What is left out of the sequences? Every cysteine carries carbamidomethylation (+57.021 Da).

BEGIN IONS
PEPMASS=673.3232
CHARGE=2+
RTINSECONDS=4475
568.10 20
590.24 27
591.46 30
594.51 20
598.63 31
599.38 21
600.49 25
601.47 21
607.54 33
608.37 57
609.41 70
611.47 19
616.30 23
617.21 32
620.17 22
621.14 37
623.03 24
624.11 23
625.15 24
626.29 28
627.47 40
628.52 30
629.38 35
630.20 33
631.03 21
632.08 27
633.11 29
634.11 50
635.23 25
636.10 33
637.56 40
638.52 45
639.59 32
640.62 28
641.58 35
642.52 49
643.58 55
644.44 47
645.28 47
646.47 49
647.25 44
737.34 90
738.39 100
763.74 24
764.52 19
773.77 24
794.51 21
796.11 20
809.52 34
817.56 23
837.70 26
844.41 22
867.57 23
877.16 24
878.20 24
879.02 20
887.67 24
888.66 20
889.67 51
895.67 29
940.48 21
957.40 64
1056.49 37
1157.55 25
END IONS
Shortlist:
- YLEMAEGYVTGI, near certain
PTMs: none
Calculated mass: 1344.6272 Da
Explained intensity: 25%
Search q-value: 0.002
Fragment annotation: 590.24 [b_5-H2O+], 608.37 [b_5+], 609.41 [y_6+], 737.34 [b_6+], 738.39 [y_7+], 794.51 [b_7+], 809.52 [y_8+], 940.48 [y_9+], 957.40 [b_8+], 1056.49 [b_9+], 1157.55 [b_10+]

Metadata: Conditions of this sample: organism: Mus musculus gut microbiota; material: stool; treatment: 15N-labelled diet; mixture: labelled sample plus unlabelled day 0 reference. Cleaved with trypsin. Instrument: LTQ Orbitrap Elite, CID. Fragments were measured at unit resolution, so match them within 0.5 m/z.